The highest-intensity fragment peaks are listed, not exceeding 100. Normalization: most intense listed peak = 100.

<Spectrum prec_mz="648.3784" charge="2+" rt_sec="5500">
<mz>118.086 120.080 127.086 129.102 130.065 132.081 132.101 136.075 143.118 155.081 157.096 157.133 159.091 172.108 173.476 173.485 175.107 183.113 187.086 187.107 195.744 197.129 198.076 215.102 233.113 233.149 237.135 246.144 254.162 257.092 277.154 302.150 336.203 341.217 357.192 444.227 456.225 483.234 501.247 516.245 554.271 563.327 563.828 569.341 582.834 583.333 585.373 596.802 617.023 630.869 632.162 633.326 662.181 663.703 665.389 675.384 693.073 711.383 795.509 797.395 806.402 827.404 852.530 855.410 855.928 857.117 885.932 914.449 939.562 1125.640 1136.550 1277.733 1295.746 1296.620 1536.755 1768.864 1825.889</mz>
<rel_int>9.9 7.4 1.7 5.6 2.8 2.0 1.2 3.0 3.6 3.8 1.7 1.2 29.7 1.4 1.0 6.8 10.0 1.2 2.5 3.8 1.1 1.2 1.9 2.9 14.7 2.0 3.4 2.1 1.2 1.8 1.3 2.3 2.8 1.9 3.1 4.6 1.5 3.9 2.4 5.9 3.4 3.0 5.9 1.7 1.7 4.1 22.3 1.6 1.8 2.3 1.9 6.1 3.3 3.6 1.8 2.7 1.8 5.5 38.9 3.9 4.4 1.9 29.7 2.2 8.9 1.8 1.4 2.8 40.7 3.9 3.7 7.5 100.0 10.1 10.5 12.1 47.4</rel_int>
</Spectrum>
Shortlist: {"GLWSGPLPRVTL": 0.99}
Modified residues: none; Theoretical neutral mass: 1294.7398 Da; Error: +1.9 ppm; Share of listed intensity explained: 52%; Bond coverage: 7 of 11; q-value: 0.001; Protein's organism: Homo sapiens
Matched peaks: 132.101 y1 | 143.118 a2 | 159.091 imm(W) | 233.149 y2 | 341.217 y6-NH3++ | 357.192 b3 | 444.227 b4 | 483.234 b5-H2O | 501.247 b5 | 563.327 y10++ | 582.834 b11++ | 585.373 y5 | 711.383 b7 | 795.509 y7 | 852.530 y8 | 939.562 y9 | 1125.640 y10 | 1295.746 prec

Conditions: The sample was prepared from Homo sapiens. The sample: run type: fraction series; strain: SK-N-MC expressing HLA-A*02:01; material: cells; health: Ewing sarcoma; treatment: untreated; extract: HLA class I peptides (bb7.2 immunoprecipitation); fraction: 9. Take into account that no protease digestion was applied to these peptides. The mass spectrometer used for acquisition was Orbitrap Fusion.